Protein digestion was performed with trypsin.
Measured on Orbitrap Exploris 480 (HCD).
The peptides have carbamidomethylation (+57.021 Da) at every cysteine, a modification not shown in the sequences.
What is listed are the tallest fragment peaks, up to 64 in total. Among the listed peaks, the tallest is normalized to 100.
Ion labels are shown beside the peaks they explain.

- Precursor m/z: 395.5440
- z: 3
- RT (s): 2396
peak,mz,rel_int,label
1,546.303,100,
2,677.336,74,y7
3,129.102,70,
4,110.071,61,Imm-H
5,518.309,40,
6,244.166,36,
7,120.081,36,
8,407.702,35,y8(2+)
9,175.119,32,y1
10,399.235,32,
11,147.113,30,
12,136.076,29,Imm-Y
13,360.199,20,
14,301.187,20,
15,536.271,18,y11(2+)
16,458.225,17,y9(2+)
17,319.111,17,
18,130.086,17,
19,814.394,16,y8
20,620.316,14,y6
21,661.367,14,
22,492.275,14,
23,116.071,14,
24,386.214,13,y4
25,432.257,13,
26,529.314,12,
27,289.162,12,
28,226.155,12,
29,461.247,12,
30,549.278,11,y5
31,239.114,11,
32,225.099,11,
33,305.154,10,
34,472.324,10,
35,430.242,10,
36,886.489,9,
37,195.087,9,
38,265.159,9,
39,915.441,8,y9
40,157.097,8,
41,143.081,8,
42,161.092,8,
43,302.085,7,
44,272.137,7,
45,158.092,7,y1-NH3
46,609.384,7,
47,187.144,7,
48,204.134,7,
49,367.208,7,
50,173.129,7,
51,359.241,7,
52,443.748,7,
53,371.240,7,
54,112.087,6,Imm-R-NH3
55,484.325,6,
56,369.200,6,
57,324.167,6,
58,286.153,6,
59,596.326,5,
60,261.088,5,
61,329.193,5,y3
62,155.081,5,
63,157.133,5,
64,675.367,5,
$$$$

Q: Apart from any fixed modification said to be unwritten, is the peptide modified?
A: The answer is no.

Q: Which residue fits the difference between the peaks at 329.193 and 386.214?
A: Measured gap 57.021 versus residue mass 57.021: a match to glycine (G).

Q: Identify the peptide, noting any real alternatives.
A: IGVTHGAYGPGR
Assignment confidence: very high
Competing matches: none

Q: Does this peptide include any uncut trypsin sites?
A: It has none.

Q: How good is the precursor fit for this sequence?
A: From the calculated m/z, 395.5439, an error of +0.3 ppm follows.

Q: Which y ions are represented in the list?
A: y1, y3, y4, y5, y6, y7, y8, y9 and y11.

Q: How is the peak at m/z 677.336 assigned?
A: mz=677.336; ion=y7; description=the last 7 residues (GAYGPGR), charge 1+